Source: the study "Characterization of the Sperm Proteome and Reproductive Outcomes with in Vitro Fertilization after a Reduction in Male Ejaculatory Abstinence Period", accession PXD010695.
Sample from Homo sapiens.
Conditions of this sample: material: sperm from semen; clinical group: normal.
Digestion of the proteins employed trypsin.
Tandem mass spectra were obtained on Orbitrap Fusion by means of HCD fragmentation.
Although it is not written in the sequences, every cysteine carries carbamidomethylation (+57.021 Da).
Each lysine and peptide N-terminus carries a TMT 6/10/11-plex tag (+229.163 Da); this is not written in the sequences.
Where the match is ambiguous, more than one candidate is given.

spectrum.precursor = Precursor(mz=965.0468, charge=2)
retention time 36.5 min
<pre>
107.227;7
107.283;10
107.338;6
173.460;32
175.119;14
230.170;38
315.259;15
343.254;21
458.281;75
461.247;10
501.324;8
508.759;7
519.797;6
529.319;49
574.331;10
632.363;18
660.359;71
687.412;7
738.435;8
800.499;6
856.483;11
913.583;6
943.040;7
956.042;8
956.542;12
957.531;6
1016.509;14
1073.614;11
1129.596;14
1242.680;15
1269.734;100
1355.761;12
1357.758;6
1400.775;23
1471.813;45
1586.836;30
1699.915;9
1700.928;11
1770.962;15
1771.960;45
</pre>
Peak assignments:
ion	m/z
y11	1269.73
b2	458.28
b4	660.36
b3	529.32
y13	1471.81
tag ion	230.17
y14	1586.84
y12	1400.78
b1	343.25
a4	632.36
a1	315.26
b9	1242.68
b7	1016.51
y1	175.12
b8	1129.60
precursor-17^2	956.54
b10	1355.76
b6	856.48
y9	1073.61
y4	461.25
y5	574.33
a3	501.32
precursor-18^2	956.04
y6	687.41
y8	913.58
y7	800.50
Match: LDAMPVCLLLLGTQR
Probability correct: 0.99
Alternative assignments: -
Monoisotopic mass: 1928.0790 Da | Precursor mass error: +0.0 ppm | Bonds covered: 11 of 14 | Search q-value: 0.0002 | Protein: Vacuolar fusion protein MON1 homolog B (MON1B, Q7L1V2) | Species: Homo sapiens | Residues whose order the peaks leave open: P5-V6, G12-Q14